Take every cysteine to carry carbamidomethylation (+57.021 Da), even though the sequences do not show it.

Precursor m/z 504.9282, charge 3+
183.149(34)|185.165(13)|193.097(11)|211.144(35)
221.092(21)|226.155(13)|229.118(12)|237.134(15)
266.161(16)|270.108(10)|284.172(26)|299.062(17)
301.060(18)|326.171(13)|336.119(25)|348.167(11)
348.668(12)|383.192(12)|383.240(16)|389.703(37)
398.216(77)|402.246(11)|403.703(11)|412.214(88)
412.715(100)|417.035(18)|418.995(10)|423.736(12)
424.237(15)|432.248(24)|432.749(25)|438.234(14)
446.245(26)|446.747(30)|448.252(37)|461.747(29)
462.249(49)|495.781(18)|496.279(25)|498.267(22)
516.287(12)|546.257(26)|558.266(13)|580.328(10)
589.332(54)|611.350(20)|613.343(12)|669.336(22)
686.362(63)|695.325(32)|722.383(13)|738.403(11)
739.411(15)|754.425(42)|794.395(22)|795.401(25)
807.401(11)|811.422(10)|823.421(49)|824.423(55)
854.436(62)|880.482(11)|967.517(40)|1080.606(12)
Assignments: 284.172 -> y2 +HK; 383.240 -> y3 +V; 498.267 -> y4 +D; 611.350 -> y5 +L; 739.411 -> y6 +Q; 854.436 -> y7 +D; 967.517 -> y8 +L; 1080.606 -> y9 +L; 589.332 -> y10^2+ +P; 221.092 -> b2 +YG; 336.119 -> b3 +D; 546.257 -> b5 +PL; 266.161 -> y2-H2O; 722.383 -> y6-NH3; 580.328 -> y10-H2O^2+; 193.097 -> a2; 270.108 -> int GDP; 326.171 -> int DPL; 383.192 -> int GDPL
Proposed peptide: YGDPLLDQLDVHK
Estimated probability: 99%
Close rivals: none
Mods: none
Molecular formula: C68H105N17O22
Share of listed intensity explained: 26%
Bond coverage: 10 of 12
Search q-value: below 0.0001
Species: Chaetomium thermophilum
Order not shown by the fragments: Y1-G2, H12-K13

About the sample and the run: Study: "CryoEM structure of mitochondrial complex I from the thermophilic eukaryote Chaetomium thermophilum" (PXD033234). The analysed material came from Thermochaetoides thermophila. Experimental condition: material: purified mitochondrial complex I. Cleavage enzyme: trypsin. How were the spectra acquired? On Orbitrap Fusion Lumos, using HCD.